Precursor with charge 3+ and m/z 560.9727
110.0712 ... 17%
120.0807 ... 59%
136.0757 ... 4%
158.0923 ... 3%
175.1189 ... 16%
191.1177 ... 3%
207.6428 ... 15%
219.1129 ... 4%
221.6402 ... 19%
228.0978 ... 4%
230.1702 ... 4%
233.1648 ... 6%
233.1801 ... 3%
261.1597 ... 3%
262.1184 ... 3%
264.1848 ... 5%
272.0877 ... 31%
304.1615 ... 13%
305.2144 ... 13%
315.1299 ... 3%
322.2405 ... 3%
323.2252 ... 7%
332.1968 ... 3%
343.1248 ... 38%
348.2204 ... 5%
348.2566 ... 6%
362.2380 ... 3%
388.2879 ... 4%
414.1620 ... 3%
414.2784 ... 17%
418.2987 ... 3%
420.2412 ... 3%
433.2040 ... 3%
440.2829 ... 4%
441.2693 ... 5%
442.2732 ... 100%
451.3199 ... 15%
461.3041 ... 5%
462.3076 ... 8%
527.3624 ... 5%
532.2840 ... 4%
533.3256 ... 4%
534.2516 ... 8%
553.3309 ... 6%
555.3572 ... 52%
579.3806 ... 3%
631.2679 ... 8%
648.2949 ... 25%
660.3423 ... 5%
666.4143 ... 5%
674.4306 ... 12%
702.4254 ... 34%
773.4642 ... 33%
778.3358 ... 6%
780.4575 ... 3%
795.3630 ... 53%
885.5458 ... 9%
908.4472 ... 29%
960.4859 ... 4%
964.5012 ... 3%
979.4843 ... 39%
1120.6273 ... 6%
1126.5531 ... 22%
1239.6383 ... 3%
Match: [TMTpro]-HIFALFNTEQ[Deamidated]R (99%)
Modifications: a TMTpro tag on the N-terminus and deamidation on Q10; Calculated monoisotopic mass: 1679.8956 Da; Matched intensity: 72%; Backbone bonds with an ion: 10 of 10; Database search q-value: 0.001; Protein's organism: Rattus norvegicus; Precursor neutral mass: 1679.896 Da; Stretches of unproven order: none
Peak assignments: 175.12 y1 +R; 304.16 y2 +Q[Deamidated]; 433.20 y3 +E; 534.25 y4 +T; 648.29 y5 +N; 795.36 y6 +F; 908.45 y7 +L; 979.48 y8 +A; 1126.55 y9 +F; 1239.64 y10 +I; 442.27 b1 +[TMTpro]-H; 221.64 b1 2+; 555.36 b2 +I; 702.43 b3 +F; 773.46 b4 +A; 158.09 y1-NH3; 631.27 y5-NH3; 778.34 y6-NH3; 414.28 a1; 527.36 a2; 674.43 a3; 191.12 int(FA-CO); 219.11 int(FA); 233.16 int(IF-CO); 261.16 int(IF); 262.12 int(FN); 332.20 int(IFA); 110.07 imm(H); 120.08 imm(F); 305.21 whole tag

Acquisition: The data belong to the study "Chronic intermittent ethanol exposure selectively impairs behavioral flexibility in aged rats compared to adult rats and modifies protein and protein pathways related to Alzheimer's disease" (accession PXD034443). The sample originates from Rattus norvegicus. Sample conditions: material: hippocampus; time: aged (70 weeks old at start); tmt mix: ethanol gavage and water gavage rats; fraction: 15. Digestion enzyme: trypsin. The mass spectrometer used for acquisition was Q Exactive HF.